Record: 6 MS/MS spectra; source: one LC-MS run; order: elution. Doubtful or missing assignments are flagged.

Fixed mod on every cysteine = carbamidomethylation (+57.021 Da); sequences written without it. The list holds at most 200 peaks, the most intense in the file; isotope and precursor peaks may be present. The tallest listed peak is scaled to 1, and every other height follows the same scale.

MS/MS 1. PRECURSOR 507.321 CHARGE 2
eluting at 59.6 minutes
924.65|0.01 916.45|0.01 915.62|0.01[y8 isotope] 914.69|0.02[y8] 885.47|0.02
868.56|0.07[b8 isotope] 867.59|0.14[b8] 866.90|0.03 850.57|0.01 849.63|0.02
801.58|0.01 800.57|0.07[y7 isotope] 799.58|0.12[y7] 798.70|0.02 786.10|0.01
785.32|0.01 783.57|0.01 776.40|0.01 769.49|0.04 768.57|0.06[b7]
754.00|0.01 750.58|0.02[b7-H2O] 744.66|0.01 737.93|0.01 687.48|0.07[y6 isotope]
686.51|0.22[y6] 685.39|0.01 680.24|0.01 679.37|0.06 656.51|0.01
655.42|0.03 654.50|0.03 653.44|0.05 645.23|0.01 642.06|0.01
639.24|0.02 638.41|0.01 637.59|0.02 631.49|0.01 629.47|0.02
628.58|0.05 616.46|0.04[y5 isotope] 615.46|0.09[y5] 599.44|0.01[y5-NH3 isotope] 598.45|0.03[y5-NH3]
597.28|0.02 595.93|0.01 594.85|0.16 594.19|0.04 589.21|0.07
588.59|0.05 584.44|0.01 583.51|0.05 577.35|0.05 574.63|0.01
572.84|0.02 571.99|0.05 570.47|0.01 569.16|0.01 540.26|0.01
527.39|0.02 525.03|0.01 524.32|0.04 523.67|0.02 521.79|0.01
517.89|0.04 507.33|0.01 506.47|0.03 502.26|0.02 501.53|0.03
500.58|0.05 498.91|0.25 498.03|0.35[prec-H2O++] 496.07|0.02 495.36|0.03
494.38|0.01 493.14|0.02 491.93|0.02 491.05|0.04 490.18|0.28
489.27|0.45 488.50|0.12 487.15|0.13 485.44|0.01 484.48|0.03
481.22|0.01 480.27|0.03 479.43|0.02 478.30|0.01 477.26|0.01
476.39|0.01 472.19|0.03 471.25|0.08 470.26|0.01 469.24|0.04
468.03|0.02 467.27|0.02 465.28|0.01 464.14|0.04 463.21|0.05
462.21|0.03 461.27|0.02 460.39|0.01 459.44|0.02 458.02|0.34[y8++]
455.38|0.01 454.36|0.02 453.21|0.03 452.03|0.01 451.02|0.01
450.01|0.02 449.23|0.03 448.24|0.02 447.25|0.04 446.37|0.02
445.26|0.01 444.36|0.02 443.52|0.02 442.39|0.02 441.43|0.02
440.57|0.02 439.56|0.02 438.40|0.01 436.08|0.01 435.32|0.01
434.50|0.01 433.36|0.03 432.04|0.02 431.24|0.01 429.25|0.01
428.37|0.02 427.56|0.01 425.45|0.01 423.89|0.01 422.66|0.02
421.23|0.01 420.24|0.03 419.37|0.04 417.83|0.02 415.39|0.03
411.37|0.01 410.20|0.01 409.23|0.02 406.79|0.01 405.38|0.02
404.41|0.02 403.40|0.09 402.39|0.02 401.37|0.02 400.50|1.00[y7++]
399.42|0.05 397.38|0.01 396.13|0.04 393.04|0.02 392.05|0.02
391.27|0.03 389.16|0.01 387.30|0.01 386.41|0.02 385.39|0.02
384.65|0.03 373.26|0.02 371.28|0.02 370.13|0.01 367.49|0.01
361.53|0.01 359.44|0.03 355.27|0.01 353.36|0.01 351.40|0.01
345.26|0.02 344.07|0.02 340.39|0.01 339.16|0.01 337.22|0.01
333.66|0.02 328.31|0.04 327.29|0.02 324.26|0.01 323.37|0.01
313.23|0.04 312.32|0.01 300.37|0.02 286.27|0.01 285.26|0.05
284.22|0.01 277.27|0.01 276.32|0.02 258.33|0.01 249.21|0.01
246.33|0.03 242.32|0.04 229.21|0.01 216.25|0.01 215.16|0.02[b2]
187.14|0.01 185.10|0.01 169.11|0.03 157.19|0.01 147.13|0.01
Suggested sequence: VDLAQKLVK
Certainty: very strong
Close rivals: none
Molecular formula: C46H84N12O13; Backbone bonds with an ion: 6 of 8; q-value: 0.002

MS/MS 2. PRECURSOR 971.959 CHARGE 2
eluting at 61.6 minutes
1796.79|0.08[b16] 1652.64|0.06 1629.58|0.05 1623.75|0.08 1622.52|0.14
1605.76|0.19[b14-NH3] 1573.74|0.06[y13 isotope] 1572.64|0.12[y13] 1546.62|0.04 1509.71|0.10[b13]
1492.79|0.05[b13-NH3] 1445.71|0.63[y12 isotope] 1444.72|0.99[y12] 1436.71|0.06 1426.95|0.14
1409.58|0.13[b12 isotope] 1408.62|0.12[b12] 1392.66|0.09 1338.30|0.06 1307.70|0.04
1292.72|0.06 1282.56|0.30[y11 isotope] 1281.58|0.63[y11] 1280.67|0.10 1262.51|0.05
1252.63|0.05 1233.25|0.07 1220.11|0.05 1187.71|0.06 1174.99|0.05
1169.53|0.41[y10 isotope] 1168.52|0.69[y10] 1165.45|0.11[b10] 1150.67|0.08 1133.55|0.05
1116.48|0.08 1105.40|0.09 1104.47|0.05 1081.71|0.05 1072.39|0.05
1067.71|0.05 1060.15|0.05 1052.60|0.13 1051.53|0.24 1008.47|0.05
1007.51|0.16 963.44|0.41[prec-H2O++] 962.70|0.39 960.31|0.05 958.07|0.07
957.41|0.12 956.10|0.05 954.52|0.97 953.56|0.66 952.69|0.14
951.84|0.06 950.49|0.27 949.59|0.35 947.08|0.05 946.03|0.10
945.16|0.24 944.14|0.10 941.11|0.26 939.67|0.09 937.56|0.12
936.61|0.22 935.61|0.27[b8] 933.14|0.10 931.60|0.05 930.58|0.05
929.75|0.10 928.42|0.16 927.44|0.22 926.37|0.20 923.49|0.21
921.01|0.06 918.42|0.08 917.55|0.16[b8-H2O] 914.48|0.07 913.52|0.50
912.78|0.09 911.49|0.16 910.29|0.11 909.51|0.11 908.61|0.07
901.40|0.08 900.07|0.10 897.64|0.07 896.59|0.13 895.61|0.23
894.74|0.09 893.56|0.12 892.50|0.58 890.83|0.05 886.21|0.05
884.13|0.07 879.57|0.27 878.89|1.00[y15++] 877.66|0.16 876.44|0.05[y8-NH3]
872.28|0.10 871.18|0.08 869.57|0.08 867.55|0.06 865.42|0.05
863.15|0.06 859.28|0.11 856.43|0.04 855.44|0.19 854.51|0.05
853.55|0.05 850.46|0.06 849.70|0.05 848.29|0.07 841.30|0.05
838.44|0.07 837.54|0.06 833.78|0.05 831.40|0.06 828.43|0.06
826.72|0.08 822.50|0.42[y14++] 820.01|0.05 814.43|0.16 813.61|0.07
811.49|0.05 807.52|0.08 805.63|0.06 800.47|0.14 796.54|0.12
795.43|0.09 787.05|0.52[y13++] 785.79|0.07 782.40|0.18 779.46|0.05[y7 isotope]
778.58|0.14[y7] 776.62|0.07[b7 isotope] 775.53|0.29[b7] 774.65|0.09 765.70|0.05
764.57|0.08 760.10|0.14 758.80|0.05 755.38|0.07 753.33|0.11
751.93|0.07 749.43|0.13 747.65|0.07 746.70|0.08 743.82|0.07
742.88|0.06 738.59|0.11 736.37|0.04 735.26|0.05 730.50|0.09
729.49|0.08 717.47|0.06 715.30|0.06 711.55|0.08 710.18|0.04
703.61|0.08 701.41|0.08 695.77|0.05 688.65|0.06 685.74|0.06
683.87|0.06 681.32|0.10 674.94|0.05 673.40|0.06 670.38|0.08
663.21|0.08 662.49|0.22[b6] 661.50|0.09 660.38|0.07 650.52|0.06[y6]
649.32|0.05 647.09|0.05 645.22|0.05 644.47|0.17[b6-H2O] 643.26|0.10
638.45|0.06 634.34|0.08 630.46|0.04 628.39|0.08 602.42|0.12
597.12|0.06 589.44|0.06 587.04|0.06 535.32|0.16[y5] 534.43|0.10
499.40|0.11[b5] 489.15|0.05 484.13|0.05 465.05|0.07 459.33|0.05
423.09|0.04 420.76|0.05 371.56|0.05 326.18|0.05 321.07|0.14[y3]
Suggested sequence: ADLAKYICDN(deam)QDTISSK
Certainty: moderate
Close rivals: none

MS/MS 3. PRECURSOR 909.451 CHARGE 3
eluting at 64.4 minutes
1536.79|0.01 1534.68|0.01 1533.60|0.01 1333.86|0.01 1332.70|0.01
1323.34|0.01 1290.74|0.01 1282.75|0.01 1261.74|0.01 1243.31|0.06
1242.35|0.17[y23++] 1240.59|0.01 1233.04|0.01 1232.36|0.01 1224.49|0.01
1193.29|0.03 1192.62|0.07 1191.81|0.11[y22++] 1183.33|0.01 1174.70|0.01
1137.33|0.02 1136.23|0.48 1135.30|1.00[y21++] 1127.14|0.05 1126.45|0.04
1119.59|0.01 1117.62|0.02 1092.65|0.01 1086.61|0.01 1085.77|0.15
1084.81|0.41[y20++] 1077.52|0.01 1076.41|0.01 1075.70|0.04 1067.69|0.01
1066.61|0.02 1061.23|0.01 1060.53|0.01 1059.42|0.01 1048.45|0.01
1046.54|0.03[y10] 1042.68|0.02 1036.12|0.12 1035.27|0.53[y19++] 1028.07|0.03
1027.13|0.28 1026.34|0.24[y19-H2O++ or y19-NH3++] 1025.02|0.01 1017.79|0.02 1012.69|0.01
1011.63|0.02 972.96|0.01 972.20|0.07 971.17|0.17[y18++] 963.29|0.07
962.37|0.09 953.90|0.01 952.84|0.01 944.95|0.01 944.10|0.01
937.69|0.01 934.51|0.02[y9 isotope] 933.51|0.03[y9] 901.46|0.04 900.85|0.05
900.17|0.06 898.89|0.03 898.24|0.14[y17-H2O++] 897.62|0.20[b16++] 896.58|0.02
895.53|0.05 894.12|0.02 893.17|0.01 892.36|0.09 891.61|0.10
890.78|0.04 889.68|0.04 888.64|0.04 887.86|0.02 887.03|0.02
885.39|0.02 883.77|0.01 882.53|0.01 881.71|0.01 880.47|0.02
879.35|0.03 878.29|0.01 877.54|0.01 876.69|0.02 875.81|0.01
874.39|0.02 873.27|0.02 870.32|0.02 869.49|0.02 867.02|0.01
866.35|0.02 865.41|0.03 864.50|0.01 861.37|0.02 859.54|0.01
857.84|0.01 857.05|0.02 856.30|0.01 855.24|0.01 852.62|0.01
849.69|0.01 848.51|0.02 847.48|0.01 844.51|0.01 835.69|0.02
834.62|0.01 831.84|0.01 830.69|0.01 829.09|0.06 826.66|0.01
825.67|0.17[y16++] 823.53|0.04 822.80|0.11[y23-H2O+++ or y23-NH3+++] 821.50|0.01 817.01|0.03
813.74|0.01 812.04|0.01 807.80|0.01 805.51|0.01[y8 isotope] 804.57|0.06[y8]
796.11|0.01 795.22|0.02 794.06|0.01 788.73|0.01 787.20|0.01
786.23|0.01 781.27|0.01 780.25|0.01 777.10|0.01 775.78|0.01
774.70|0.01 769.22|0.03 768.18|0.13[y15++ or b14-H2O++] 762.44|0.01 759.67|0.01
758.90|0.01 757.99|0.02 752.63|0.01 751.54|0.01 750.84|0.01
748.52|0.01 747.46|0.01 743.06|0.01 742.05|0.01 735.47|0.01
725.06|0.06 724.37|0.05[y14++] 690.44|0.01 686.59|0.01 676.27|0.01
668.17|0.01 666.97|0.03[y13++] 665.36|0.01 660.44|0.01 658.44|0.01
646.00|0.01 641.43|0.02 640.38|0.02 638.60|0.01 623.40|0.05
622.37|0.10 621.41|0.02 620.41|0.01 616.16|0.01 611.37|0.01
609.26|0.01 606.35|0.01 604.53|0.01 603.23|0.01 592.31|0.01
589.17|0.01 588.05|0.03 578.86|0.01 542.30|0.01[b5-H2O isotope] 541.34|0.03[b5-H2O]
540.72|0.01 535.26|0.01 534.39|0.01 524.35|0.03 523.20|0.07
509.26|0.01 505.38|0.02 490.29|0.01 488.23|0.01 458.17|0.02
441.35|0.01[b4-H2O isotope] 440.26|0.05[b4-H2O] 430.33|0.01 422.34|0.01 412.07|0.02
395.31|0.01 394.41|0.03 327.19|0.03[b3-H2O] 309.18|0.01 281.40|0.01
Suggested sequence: ENTITVQQYDSN(deam)GTKLEGSAVEITK
Certainty: strong
Close rivals: none
Molecular formula: C115H188N30O46; Backbone bonds with an ion: 12 of 24; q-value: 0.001

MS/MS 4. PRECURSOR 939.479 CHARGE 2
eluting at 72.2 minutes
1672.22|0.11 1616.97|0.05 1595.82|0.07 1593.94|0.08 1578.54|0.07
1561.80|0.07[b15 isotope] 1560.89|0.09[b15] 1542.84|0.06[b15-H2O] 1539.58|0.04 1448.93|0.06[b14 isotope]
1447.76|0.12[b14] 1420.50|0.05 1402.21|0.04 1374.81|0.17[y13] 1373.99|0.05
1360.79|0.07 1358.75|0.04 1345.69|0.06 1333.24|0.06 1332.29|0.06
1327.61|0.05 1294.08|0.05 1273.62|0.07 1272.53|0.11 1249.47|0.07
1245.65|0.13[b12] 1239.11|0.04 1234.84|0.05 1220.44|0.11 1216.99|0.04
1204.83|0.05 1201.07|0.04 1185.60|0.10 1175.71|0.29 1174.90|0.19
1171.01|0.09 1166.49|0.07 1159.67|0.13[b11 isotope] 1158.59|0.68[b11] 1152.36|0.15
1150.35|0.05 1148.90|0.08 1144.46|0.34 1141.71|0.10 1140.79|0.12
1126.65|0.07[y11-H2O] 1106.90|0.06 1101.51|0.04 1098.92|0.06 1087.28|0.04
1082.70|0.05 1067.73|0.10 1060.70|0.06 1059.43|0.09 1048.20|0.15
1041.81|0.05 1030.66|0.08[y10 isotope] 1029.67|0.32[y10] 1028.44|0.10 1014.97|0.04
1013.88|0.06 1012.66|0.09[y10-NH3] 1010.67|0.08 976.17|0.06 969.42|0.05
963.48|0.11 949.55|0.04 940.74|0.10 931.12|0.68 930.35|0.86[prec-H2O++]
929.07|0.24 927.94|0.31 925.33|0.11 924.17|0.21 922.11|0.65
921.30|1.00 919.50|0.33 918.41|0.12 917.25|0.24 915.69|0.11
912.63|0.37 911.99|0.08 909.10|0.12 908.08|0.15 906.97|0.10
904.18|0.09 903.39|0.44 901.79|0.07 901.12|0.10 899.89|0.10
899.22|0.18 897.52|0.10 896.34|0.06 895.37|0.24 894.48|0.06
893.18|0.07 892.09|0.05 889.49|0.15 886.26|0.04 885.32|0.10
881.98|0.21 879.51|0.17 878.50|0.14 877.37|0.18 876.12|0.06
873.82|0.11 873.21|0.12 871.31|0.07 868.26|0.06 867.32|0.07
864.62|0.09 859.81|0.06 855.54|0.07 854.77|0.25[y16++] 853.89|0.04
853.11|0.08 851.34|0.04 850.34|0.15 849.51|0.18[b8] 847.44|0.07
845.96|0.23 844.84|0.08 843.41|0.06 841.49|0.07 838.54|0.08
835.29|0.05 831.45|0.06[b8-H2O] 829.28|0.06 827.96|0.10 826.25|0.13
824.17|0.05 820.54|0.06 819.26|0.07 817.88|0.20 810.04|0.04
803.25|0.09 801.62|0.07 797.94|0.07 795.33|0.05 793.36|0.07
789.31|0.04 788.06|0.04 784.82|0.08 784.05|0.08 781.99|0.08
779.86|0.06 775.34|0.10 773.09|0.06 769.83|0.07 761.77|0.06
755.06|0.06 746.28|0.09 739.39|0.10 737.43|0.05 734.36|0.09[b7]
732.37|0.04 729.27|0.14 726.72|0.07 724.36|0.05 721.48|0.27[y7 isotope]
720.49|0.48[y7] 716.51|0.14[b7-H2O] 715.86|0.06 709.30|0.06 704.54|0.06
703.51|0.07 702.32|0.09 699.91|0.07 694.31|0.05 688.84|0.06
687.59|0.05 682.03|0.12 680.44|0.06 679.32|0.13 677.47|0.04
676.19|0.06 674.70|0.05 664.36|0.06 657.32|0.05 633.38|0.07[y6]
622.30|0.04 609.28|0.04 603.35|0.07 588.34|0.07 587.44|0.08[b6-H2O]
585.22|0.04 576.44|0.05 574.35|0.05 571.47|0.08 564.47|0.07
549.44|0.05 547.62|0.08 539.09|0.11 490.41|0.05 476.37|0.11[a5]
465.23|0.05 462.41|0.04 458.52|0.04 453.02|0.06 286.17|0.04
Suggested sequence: GILGYTEDPIVSSDIKGN
Certainty: very strong
Close rivals: none
Molecular formula: C82H132N20O30; Backbone bonds with an ion: 8 of 17; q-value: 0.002

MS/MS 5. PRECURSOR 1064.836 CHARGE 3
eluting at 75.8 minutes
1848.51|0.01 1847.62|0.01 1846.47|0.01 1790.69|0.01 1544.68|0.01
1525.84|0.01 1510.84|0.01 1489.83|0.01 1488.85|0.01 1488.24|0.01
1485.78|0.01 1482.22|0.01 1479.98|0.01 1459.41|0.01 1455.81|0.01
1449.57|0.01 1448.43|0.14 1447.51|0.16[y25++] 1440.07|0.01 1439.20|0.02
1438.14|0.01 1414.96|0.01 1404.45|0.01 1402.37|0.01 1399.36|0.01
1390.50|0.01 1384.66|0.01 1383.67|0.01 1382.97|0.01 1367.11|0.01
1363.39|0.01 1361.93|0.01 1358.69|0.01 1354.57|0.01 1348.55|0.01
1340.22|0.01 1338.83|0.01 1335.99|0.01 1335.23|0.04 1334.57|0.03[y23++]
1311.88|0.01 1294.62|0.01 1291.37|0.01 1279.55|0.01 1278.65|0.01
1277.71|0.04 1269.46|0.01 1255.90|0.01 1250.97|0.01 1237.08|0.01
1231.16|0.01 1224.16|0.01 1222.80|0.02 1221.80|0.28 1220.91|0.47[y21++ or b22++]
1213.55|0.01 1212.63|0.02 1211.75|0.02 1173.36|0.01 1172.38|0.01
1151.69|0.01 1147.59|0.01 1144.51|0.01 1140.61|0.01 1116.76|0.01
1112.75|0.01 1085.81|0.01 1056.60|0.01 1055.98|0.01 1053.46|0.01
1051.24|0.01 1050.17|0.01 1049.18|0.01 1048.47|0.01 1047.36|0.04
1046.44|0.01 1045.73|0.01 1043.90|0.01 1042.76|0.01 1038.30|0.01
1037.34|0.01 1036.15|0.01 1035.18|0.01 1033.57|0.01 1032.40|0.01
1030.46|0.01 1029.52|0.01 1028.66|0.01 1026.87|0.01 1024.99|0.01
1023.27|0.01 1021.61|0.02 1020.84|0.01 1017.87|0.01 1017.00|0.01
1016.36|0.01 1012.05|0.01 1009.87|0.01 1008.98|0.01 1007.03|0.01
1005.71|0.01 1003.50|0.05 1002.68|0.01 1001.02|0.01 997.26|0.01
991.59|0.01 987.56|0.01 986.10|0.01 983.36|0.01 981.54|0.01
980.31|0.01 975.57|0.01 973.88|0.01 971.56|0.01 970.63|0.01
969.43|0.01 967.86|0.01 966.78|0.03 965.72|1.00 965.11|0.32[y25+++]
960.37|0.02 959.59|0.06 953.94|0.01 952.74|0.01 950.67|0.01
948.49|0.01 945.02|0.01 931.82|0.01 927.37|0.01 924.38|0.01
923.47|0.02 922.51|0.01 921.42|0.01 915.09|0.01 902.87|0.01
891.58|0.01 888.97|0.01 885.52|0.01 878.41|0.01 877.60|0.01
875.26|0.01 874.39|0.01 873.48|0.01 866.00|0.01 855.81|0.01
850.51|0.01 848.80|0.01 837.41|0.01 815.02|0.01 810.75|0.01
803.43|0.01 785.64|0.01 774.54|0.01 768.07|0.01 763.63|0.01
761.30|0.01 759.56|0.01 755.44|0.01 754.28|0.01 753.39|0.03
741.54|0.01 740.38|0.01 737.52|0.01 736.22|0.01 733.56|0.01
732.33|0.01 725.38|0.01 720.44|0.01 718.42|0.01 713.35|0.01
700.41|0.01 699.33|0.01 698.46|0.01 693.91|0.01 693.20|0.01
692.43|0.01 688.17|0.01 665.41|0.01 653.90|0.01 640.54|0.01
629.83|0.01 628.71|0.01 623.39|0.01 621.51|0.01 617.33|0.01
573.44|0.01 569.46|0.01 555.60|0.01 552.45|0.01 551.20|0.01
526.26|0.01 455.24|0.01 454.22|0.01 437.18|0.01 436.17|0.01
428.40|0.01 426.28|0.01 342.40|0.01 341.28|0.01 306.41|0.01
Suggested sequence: DAIPENLPPLTADFAEDKDVCKNYQ(deam)EAK
Certainty: weak
Close rivals: DAIPENLPPLTADFAEDKDVCKN(deam)YQEAK, very weak

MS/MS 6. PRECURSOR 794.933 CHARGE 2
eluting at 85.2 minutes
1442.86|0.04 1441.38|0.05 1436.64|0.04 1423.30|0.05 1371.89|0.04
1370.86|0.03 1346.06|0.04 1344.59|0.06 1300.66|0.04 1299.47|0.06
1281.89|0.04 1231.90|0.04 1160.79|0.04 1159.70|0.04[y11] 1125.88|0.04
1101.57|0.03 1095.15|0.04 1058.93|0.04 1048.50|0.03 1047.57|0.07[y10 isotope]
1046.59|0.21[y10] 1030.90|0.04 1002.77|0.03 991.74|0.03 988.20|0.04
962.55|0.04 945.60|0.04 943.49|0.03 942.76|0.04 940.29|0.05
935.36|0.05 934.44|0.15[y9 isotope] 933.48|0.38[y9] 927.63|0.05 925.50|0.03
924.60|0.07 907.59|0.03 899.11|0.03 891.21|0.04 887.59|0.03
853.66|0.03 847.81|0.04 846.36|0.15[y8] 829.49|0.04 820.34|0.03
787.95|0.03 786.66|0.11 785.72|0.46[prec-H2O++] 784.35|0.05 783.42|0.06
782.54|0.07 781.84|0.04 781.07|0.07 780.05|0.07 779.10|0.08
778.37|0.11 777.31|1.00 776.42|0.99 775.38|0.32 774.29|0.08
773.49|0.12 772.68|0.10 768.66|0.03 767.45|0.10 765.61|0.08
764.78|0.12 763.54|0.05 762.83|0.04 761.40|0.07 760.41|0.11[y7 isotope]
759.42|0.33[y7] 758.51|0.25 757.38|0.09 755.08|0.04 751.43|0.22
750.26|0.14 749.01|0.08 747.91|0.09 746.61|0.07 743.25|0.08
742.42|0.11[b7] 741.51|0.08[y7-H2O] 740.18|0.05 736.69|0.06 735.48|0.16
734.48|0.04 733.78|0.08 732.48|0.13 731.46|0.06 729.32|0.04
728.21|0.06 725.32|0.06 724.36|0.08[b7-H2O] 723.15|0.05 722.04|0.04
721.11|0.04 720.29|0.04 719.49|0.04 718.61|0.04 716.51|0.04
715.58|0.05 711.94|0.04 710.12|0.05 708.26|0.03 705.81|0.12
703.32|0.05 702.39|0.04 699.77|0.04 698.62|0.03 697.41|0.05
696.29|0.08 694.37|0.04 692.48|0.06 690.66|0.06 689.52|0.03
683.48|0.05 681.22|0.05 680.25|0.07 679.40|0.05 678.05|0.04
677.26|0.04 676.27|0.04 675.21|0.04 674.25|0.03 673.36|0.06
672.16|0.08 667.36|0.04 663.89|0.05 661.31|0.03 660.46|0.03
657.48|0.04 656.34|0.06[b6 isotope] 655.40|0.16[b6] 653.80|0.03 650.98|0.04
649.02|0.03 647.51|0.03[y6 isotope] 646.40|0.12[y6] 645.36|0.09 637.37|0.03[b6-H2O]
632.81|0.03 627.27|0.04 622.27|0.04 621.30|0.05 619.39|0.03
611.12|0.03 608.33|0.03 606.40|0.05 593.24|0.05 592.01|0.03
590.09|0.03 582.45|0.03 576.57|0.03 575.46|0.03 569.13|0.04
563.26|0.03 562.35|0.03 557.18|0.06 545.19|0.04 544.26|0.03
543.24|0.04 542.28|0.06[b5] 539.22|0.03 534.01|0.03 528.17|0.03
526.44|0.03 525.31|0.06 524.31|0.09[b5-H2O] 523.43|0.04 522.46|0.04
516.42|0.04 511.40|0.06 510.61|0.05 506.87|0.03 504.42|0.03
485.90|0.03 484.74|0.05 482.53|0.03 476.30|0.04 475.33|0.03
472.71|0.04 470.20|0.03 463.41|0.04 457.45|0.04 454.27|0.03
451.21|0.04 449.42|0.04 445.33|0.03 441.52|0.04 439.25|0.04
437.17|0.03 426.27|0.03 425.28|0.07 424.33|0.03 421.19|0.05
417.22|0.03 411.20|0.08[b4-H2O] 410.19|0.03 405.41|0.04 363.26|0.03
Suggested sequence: EVEALLSSIDEIAAK picked at isotope +1
Certainty: weak
Close rivals: EVEALISSIDELAAK picked at isotope +1, weak

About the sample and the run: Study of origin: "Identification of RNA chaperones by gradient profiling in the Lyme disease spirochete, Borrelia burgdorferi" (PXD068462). The sample was taken from Borreliella burgdorferi. Sample details: run type: fraction series; strain: B31-5A4; material: cell lysate; medium: BSK-II medium; extract: glycerol gradient 10-40% fraction; fraction: fraction 4. Cleavage enzyme: trypsin. Instrument = LTQ Orbitrap Velos; fragmentation = CID. Fragment masses are of low resolution, good to about 0.5 m/z.